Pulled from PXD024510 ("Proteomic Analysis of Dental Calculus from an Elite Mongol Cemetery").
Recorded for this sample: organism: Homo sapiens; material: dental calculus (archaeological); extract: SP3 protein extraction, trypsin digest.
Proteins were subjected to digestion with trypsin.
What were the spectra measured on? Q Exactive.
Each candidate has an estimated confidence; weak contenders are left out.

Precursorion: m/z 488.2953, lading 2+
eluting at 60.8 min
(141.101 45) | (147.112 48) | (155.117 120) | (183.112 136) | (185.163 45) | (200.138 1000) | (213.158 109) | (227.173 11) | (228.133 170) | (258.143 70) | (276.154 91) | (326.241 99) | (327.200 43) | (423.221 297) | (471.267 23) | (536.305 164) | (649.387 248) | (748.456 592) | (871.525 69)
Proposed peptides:
* NIVLLFEK (low, 50%)
* NIVLIFEK (low, 50%)
I/L variants: identical fragment masses.
Neutral mass: 974.576 Da
Peak assignments (top candidate): 200.138 (a2), 748.456 (y6), 423.221 (y3), 649.387 (y5), 228.133 (b2), 536.305 (y4), 213.158 (int IV), 326.241 (int IVL), 276.154 (y2), 258.143 (y2-H2O), 147.112 (y1), 185.163 (int IV-CO), 327.200 (b3), 227.173 (int LL)